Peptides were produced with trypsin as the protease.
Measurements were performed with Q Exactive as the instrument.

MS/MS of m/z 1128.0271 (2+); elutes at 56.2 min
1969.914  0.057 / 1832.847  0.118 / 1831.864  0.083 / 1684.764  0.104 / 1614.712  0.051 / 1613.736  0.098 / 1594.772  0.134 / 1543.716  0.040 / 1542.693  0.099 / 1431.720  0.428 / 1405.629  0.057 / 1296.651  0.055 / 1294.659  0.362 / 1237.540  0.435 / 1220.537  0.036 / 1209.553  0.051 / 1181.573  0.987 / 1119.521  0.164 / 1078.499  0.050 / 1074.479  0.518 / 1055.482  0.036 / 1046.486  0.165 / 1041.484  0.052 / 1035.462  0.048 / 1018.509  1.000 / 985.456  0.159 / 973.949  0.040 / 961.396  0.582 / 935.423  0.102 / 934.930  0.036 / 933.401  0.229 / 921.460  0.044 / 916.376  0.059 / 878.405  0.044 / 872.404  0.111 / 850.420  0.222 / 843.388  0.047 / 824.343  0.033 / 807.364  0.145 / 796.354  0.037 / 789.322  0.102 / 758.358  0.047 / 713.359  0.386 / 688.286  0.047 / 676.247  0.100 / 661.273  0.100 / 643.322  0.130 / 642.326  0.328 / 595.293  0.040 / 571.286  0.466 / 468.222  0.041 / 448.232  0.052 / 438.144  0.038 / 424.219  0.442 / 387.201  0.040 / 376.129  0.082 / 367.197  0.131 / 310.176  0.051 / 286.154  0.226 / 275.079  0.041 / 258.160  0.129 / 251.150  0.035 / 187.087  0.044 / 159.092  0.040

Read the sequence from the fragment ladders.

The precursor is at m/z 1128.0271, its charge is 2+, and its neutral mass is 2254.040 Da.

y series read C-terminus first; origin at water plus a proton (19.018):
y2 310.176: +291.158 = a mass that would fit K + Y
y3 367.197: +57.021 = G
y4 424.219: +57.022 = G
y5 571.286: +147.067 = F
y6 642.326: +71.040 = A
y7 713.359: +71.033 = A
y8 850.420: +137.061 = H
y9 921.460: +71.040 = A
y10 1018.509: +97.049 = P
y11 1181.573: +163.064 = Y
y12 1294.659: +113.086 = L/I
y13 1431.720: +137.061 = H
y14 1594.772: +163.052 = Y
Spacing between the final y ion and MH+: 660.27 = a gap (residues unknown)

b ions read from the N-terminal end; the starting point is a proton (1.007):
b2 286.154: +285.147 = a mass that would fit E + R, or V + W
b3 387.201: +101.047 = T
b5 661.273: +274.072 = a mass that would fit C(+57.02) + N
b6 824.343: +163.070 = Y
b7 961.396: +137.053 = H
b8 1074.479: +113.083 = L/I
b9 1237.540: +163.061 = Y
b11 1405.629: +168.089 = a mass that would fit A + P
b12 1542.693: +137.064 = H
b13 1613.736: +71.043 = A
b14 1684.764: +71.028 = A

So far the sequence reads [gap 285.147]T[gap 274.072]YHLYPAHAAFGG[gap 291.158], with masses in place of the unread parts. Each L may be isoleucine.

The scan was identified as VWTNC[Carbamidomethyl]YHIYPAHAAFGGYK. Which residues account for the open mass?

VW weighs 285.148, for the gap of 285.147.
NC[Carbamidomethyl] weighs 274.074, for the gap of 274.072.
YK weighs 291.158, for the gap of 291.158.
Whole peptide: calculated 2254.042 Da, measured 2254.040.

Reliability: 99%
Peak annotations: 310.18 [y(2)]; 367.20 [y(3)]; 424.22 [y(4)]; 571.29 [y(5)]; 642.33 [y(6)]; 713.36 [y(7)]; 850.42 [y(8)]; 921.46 [y(9)]; 1018.51 [y(10)]; 1181.57 [y(11)]; 1294.66 [y(12)]; 1431.72 [y(13)]; 1594.77 [y(14)]; 934.93 [y(16)(2+)]; 1969.91 [y(17)]; 985.46 [y(17)(2+)]; 1078.50 [y(18)(2+)]; 286.15 [b(2)]; 387.20 [b(3)]; 661.27 [b(5)]; 824.34 [b(6)]; 961.40 [b(7)]; 1074.48 [b(8)]; 1237.54 [b(9)]; 1405.63 [b(11)]; 1542.69 [b(12)]; 1613.74 [b(13)]; 807.36 [b(13)(2+)]; 1684.76 [b(14)]; 258.16 [a(2)]; 933.40 [a(7)]; 1046.49 [a(8)]; 1209.55 [a(9)]; 1119.52 [parent-17(2+)]; 251.15 [internal HI]; 275.08 [internal NC[Carbamidomethyl]]; 376.13 [internal TNC[Carbamidomethyl]]; 438.14 [internal NC[Carbamidomethyl]Y]; 448.23 [internal PAHAA]; 159.09 [Imm-W]